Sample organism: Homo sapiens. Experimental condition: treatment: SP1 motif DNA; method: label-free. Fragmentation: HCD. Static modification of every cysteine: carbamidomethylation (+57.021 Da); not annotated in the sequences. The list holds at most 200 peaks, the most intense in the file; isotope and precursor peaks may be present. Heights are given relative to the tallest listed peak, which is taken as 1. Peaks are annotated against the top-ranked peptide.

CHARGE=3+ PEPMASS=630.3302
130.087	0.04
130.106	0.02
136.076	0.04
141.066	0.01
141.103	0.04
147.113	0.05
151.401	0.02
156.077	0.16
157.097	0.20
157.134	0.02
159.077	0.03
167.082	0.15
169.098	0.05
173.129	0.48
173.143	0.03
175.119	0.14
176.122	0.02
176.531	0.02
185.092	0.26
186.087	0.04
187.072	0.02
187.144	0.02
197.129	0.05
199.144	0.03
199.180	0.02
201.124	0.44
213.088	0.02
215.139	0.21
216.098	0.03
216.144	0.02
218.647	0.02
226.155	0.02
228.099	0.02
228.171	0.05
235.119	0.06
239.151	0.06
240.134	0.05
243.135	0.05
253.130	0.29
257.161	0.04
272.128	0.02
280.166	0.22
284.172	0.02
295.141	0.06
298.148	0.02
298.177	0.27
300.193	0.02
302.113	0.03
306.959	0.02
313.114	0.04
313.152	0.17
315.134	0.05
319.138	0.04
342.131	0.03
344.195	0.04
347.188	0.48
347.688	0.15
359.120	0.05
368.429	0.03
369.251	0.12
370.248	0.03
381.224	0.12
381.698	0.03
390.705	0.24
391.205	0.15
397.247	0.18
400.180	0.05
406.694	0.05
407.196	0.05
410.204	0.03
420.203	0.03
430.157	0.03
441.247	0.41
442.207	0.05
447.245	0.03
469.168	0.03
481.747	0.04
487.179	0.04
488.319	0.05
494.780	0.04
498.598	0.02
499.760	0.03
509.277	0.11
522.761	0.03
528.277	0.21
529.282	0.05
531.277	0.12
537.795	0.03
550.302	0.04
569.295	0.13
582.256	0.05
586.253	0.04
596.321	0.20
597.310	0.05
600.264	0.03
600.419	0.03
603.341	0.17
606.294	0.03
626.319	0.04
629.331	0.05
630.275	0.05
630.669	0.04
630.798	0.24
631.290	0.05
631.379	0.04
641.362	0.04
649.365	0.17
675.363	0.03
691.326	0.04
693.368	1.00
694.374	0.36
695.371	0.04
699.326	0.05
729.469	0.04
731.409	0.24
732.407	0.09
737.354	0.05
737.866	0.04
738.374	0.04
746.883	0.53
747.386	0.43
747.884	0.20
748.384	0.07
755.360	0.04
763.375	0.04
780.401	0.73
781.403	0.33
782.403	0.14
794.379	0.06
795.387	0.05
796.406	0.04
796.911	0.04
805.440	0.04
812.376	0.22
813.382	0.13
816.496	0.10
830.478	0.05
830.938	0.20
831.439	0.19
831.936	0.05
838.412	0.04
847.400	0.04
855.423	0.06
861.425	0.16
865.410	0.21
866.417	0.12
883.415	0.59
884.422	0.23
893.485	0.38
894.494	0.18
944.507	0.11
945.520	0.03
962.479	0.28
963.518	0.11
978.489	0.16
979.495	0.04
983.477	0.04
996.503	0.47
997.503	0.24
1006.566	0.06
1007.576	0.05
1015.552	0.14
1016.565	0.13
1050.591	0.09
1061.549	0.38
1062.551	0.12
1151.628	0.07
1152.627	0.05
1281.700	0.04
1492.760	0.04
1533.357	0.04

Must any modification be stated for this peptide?
None to report.

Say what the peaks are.
156.077 = y1 +H | 253.130 = y2 +P | 381.224 = y3 +K | 509.277 = y4 +Q | 596.321 = y5 +S | 693.368 = y6 +P | 347.188 = y6++ | 780.401 = y7 +S | 390.705 = y7++ | 893.485 = y8 +L | 447.245 = y8++ | 1006.566 = y9 +I | 1492.760 = y15 | 746.883 = y15++ | 796.406 = y16++ +V | 531.277 = y16+++ | 185.092 = b2 +PS | 298.177 = b3 +L | 397.247 = b4 +V | 569.295 = b6 +GD | 626.319 = b7 +G | 755.360 = b8 +E | 812.376 = b9 +G | 883.415 = b10 +A | 996.503 = b11 +I | 235.119 = y2-H2O | 675.363 = y6-H2O | 763.375 = y7-NH3 | 381.698 = y7-H2O++ | 494.780 = y9-H2O++ | 737.866 = y15-H2O++ | 167.082 = b2-H2O | 280.166 = b3-H2O | 737.354 = b8-H2O | 794.379 = b9-H2O | 865.410 = b10-H2O | 978.489 = b11-H2O | 157.097 = a2 | 369.251 = a4 | 855.423 = a10 | 159.077 = int(GE-CO) | 173.129 = int(SL-CO) | 187.072 = int(GE) | 201.124 = int(SL) | 216.098 = int(SQ) | 226.155 = int(KP) | 257.161 = int(QK) | 295.141 = int(PSQ-H2O) | 300.193 = int(SLV) | 313.152 = int(PSQ) | 344.195 = int(SQK) | 359.120 = int(GDGE) | 441.247 = int(PSQK) | 347.688 = y6++ 13C | 391.205 = y7++ 13C | 694.374 = y6 13C | 695.371 = y6 13C2 | 747.386 = y15++ 13C | 747.884 = y15++ 13C2 | 748.384 = y15++ 13C3 | 781.403 = y7 13C | 782.403 = y7 13C2 | 795.387 = b9-H2O 13C | 796.911 = y16++ 13C | 813.382 = b9 13C | 866.417 = b10-H2O 13C | 884.422 = b10 13C | 894.494 = y8 13C | 979.495 = b11-H2O 13C | 997.503 = b11 13C | 1007.576 = y9 13C

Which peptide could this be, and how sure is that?
PSLVGDGEGAILSPSQKPH (prob. 0.99)